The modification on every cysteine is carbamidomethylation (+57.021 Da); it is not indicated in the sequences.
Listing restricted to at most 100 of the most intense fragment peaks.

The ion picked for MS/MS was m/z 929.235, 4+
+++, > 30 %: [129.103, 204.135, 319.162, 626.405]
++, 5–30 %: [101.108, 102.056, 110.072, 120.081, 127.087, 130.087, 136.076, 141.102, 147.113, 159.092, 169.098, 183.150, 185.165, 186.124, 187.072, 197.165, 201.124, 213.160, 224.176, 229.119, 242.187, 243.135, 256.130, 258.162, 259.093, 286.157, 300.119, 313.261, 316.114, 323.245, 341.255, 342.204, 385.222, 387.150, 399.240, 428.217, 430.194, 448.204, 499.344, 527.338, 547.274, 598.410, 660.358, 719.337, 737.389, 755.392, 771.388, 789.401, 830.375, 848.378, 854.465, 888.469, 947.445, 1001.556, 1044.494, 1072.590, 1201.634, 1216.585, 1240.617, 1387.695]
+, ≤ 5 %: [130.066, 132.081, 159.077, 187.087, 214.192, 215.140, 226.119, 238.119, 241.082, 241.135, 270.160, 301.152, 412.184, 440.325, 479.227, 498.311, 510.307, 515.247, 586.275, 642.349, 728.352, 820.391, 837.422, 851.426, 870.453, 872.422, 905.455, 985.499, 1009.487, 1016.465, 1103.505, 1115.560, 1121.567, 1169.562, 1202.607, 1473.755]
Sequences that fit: {"KLVWVPSDKSGFEPASLKEEVGEEAIVELVEN[+0.9840]GK": 0.99}
PTMs: deamidation on N32 | Explained intensity: 78% | Backbone bonds with an ion: 17 of 33 | Measured neutral mass: 3712.911 Da | Stretches of unproven order: K1-L2, P6-E13, P14-V21, G22-E23
Ions assigned:
101.108,a1
102.056,immonium E
120.081,immonium F
129.103,y1-18
130.087,y1-17
141.102,internal PA-28
147.113,y1
159.077,internal AS
159.092,immonium W
169.098,internal PA
185.165,internal LV-28
186.124,y2-18
187.072,internal GE
201.124,internal SL
204.135,y2
213.160,internal LV
214.192,a2
215.140,internal EL-28
224.176,b2-18
229.119,internal EV
238.119,internal PAS-18
241.082,internal EE-18
242.187,b2
243.135,internal EL
256.130,internal PAS
258.162,internal VW-28
259.093,internal EE
286.157,internal VW
300.119,internal PSD
301.152,y3-18
313.261,a3
316.114,internal GEE
319.162,y3
323.245,b3-18
341.255,b3
342.204,internal IVE
385.222,internal VWV
387.150,internal GEEA
399.240,internal LVW
428.217,internal PSDK
430.194,y4-18
448.204,y4
498.311,internal LVWV
499.344,a4
510.307,b4-17
515.247,internal PSDKS
527.338,b4
547.274,y5
598.410,a5
626.405,b5
642.349,y6-18
660.358,y6
737.389,b13(2+)
771.388,y7-18
789.401,y7
870.453,y8-18
888.469,y8
1001.556,y9
1072.590,y10
1201.634,y11
1387.695,y13

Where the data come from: Derived from Homo sapiens. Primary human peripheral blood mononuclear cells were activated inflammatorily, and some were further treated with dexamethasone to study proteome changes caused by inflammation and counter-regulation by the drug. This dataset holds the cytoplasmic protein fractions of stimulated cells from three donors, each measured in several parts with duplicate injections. Recorded for this sample: material: peripheral blood mononuclear cells; treatment: inflammatory stimulation; extract: cytoplasmic protein fraction; method: Q Exactive, shotgun LC-MS/MS. Digestion enzyme: trypsin. Ions fragmented via HCD.